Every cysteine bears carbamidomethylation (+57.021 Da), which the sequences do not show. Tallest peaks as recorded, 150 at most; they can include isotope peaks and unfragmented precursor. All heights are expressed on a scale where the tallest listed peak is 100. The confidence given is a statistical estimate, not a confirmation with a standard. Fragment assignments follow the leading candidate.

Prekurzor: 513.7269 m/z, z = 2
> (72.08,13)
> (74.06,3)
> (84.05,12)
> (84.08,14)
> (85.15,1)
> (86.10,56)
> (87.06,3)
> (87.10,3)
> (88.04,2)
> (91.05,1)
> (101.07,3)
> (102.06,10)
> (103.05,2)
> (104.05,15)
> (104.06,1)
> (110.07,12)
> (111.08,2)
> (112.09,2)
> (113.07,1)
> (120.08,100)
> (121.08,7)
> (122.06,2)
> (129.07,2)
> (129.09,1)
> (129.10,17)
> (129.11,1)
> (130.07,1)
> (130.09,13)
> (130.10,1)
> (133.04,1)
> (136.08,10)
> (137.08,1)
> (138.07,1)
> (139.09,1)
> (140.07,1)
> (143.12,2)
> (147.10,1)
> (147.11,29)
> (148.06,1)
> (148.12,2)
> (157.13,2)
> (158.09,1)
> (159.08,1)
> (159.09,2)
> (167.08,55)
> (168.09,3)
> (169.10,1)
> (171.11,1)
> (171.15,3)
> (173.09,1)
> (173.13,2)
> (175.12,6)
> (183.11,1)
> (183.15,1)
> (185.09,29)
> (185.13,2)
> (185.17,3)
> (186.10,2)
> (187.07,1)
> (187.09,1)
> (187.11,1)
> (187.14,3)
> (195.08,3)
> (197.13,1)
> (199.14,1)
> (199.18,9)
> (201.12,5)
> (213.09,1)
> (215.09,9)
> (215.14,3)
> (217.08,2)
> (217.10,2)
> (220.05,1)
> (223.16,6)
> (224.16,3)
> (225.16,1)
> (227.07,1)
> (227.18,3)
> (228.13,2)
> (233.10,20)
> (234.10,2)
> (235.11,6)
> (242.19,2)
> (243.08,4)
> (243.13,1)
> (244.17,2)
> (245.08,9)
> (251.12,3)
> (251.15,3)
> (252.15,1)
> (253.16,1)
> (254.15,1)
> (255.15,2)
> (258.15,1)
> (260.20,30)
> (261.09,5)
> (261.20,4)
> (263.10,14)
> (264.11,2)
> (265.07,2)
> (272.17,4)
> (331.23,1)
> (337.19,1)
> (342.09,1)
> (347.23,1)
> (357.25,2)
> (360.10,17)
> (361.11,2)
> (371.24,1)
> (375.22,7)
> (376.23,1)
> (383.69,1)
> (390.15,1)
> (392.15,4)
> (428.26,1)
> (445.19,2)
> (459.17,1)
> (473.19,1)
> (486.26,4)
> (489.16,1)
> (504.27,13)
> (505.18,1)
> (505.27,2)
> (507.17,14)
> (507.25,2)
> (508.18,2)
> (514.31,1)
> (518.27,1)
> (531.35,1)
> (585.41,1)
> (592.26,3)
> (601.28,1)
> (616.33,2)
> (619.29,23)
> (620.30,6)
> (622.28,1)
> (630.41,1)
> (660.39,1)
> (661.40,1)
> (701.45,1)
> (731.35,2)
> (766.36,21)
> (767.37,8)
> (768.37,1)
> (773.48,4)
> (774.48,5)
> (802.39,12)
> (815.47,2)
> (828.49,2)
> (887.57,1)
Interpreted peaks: 120.08 [F immonium]; 86.10 [L/I immonium]; 260.20 [y2]; 147.11 [y1]; 619.29 [y5]; 766.36 [y6]; 233.10 [a2]; 129.10 [y1-18]; 360.10 [internal DED]; 104.05 [M immonium]; 507.17 [internal FDED]; 263.10 [internal FD]; 84.08 [K-17 immonium]; 130.09 [y1-17]; 504.27 [y4]; 84.05 [E-18 immonium]; 102.06 [a1]; 245.08 [internal DE]; 767.37 [y6+i]; 121.08 [F immonium+i]; 375.22 [y3]; 620.30 [y5+i]; 235.11 [internal FD-28]; 261.09 [b2]; 243.08 [b2-18]; 486.26 [y4-18]; 392.15 [internal FDE]; 261.20 [y2+i]; 87.10 [L/I immonium+i]; 242.19 [y2-18]; 508.18 [internal FDED+i]; 88.04 [D immonium]; 505.27 [y4+i]; 234.10 [a2+i]; 264.11 [internal FD+i]; 217.08 [internal DE-28]; 361.11 [internal DED+i]; 148.12 [y1+i]; 768.37 [y6+2i]; 473.19 [internal DEDI]; 383.69 [y6^2]; 342.09 [internal DED-18]; 601.28 [y5-18]; 390.15 [b3-18]; 376.23 [y3+i]; 505.18 [b4-18]; 227.07 [internal DE-18]
Hits:
1. EMFDEDIK: 99%
Modified residues: none
Chemical formula: C44H67N9O17S
Theoretical neutral mass: 1025.4376 Da
Precursor mass error: +1.6 ppm
Matched intensity: 62%
Backbone bonds with an ion: 6 of 7
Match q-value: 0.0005
Residues whose order the peaks leave open: E1-M2

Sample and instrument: Proteolysis: trypsin. Fragmentation mode: HCD.